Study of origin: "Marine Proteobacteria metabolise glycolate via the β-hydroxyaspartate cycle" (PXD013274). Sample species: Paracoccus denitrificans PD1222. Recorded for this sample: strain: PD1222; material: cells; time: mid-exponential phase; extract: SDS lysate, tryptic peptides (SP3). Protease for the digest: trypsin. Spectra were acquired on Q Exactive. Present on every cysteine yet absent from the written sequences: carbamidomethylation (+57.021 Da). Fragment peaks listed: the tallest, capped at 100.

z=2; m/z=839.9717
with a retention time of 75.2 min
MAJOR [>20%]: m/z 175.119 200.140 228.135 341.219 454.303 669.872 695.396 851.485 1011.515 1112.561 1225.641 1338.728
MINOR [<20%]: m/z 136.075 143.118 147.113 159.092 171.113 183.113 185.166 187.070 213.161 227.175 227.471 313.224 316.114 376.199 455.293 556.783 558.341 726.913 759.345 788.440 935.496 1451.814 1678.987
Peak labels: y1 (175.119) | internal VI-CO (185.166) | a2 (200.140) | internal VI (213.161) | internal LI (227.175) | b2 (228.135) | a3 (313.224) | b3 (341.219) | b4 (454.303) | y10 2+ (556.783) | y5 (558.341) | y12 2+ (669.872) | y6 (695.396) | y8 (851.485) | y9 (1011.515) | y10 (1112.561) | y11 (1225.641) | y12 (1338.728) | y13 (1451.814)
Best candidate: NLILLTCGVHGNVIR
Reliability: 99%
Alternatives: -
Formula: C73H127N23O20S | Explained intensity: 85% | Bonds covered: 9 of 14 | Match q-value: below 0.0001 | From protein: 4-aminobutyrate aminotransferase apoenzyme (Pden_2338, A1B4I5) | Organism: Paracoccus denitrificans | Observed mass: 1677.929 Da | Residues whose order the peaks leave open: N1-L2, G8-V9, G11-I14